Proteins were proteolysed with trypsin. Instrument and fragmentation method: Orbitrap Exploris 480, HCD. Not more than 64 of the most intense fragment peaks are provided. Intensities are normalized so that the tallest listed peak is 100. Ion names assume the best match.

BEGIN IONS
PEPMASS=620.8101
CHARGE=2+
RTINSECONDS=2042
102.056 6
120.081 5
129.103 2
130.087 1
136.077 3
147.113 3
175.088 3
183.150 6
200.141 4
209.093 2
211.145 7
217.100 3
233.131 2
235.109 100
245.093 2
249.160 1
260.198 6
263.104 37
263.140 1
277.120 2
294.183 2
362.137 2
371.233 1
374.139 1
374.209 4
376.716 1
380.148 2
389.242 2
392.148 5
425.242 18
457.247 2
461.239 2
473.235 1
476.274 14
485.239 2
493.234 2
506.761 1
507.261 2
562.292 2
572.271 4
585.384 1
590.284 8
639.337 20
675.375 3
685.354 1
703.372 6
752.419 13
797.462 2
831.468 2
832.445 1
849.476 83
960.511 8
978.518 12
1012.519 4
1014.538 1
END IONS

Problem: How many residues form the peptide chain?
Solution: A total of 10 residues.

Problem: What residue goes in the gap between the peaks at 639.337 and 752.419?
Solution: With a residue mass of 113.084, leucine or isoleucine (L/I) matches the gap of 113.082.

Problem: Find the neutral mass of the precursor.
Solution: 1239.606 Da [(m/z − 1.00728) × 2].

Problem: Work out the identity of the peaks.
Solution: 102.056 -> Imm-E; 120.081 -> Imm-F; 129.103 -> y1-H2O; 130.087 -> y1-NH3; 136.077 -> Imm-Y; 147.113 -> y1; 183.150 -> internal-PL-CO; 211.145 -> internal-PL; 235.109 -> a2; 245.093 -> b2-H2O; 260.198 -> y2; 263.104 -> b2; 277.120 -> internal-FE; 362.137 -> internal-YSE-H2O; 371.233 -> y3-H2O; 374.139 -> b3-H2O; 374.209 -> internal-PLY; 376.716 -> y6^2; 380.148 -> internal-YSE; 389.242 -> y3; 392.148 -> b3; 425.242 -> y7^2; 461.239 -> internal-PLYS; 476.274 -> y4; 493.234 -> internal-LYSE; 590.284 -> internal-PLYSE; 639.337 -> y5; 703.372 -> internal-PLYSEL; 752.419 -> y6; 831.468 -> y7-H2O; 832.445 -> y7-NH3; 849.476 -> y7; 960.511 -> y8-H2O; 978.518 -> y8

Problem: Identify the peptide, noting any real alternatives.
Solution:
1. DFEPLYSELK (confidence 99%)

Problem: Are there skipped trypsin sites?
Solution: No missed cleavages.